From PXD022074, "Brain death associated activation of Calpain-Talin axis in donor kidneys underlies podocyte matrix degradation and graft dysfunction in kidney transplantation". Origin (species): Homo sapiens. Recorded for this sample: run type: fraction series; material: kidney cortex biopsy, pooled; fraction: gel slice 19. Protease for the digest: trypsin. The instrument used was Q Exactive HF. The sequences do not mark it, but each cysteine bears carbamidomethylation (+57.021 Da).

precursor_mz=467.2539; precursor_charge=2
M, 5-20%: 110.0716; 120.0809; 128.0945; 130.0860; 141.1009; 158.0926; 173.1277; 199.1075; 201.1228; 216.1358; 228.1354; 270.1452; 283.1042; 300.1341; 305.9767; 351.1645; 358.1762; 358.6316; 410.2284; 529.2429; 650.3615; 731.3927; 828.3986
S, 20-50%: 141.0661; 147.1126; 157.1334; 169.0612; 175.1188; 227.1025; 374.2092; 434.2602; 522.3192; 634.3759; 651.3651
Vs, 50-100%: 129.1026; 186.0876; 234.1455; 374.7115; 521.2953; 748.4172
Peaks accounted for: 147.1126 [y(1)]; 234.1455 [y(2)]; 434.2602 [y(4)]; 521.2953 [y(5)]; 634.3759 [y(6)]; 748.4172 [y(7)]; 374.7115 [y(7)++]; 186.0876 [b(2)]; 300.1341 [b(3)]; 129.1026 [y(1)-H2O]; 130.0860 [y(1)-NH3]; 216.1358 [y(2)-H2O]; 731.3927 [y(7)-NH3]; 169.0612 [b(2)-NH3]; 283.1042 [b(3)-NH3]; 158.0926 [a(2)]; 173.1277 [LS-CO internal]; 201.1228 [LS internal]; 228.1354 [NL internal]
Sequence: ANNLSSLSK 99%
Formula: C38H68N12O15; Error: +0.6 ppm; Matched intensity: 65%; Backbone bonds with an ion: 6 of 8; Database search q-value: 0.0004; Protein match: Vesicle-trafficking protein SEC22b (SEC22B, O75396); Species: Homo sapiens; Neutral mass: 932.493 Da